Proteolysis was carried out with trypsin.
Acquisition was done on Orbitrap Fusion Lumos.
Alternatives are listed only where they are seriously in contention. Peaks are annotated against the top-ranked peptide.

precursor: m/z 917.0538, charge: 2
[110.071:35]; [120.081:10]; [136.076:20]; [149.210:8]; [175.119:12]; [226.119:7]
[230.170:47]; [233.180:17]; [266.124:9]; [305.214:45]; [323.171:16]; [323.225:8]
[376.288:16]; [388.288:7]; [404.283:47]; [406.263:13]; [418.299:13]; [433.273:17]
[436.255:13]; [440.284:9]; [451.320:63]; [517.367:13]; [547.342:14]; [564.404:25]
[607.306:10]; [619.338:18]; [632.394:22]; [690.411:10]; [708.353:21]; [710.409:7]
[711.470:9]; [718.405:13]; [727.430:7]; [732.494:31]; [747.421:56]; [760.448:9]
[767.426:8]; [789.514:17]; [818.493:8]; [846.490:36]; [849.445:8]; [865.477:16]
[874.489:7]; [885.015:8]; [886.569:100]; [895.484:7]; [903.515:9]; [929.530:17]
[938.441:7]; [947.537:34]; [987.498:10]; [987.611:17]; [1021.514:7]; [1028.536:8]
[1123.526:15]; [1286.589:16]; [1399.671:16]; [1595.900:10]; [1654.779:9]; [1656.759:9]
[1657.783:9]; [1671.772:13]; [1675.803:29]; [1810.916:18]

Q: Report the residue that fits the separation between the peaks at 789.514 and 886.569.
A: Gap 97.055: proline (P), residue mass 97.053.

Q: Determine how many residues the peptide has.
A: It has 12 residues.

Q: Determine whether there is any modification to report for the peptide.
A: Yes. Present: a TMTpro tag on the N-terminus and a TMTpro tag on K12.

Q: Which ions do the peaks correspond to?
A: 451.320: y_1 +K(tmtpro), 564.404: y_2 +I, 732.494: y_4 +PA, 789.514: y_5 +G, 886.569: y_6 +P, 987.611: y_7 +T, 404.283: b_1 +(tmtpro)-V, 517.367: b_2 +L, 632.394: b_3 +D, 747.421: b_4 +D, 846.490: b_5 +V, 947.537: b_6 +T, 929.530: b_6-H2O, 376.288: a_1, 818.493: a_5, 226.119: int GPA, 323.171: int PGPA, 436.255: int PGPAI, 305.214: tag ion

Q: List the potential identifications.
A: (tmtpro)-VLDDVTPGPAIK(tmtpro)
Reliability: confident

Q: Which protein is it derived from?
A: Huntingtin (Htt, P42859), residues 1135 to 1146.

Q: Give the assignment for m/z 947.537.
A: The peak at m/z 947.537 is the ion b_6, which here means the first 6 residues (VLDDVT), charge 1+.

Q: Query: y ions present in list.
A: y1, y2, y4, y5, y6 and y7.